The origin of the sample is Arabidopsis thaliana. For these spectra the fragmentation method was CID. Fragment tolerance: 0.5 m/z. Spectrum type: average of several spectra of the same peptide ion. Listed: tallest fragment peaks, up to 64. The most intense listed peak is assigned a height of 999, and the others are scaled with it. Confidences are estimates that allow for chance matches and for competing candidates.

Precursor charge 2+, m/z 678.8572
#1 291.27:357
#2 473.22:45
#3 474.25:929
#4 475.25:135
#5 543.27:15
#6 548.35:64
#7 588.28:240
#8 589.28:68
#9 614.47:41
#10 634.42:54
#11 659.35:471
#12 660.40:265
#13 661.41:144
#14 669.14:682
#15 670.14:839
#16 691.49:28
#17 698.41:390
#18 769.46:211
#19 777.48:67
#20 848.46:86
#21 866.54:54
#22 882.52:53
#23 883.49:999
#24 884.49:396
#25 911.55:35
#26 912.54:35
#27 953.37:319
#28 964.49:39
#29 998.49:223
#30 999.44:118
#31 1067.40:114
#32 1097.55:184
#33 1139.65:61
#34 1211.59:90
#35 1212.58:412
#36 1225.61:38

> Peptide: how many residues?
9 residues in total.

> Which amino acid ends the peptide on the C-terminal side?
K = lysine.

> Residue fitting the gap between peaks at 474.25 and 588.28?
Subtraction gives 114.03, which matches the residue mass of asparagine (N) (114.04).

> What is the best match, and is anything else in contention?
{"(itraq4)-DVDNAYMIK(itraq4)": "99%"}

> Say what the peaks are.
291.27 y1
474.25 b3
475.25 b3 isotope
588.28 b4
589.28 b4 isotope
659.35 b5
660.40 b5 isotope
670.14 parent-H2O 2+
698.41 y4
769.46 y5
866.54 y6-NH3
883.49 y6
884.49 y6 isotope
953.37 b7
998.49 y7
999.44 y7 isotope
1097.55 y8

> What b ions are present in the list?
b3, b4, b5 and b7.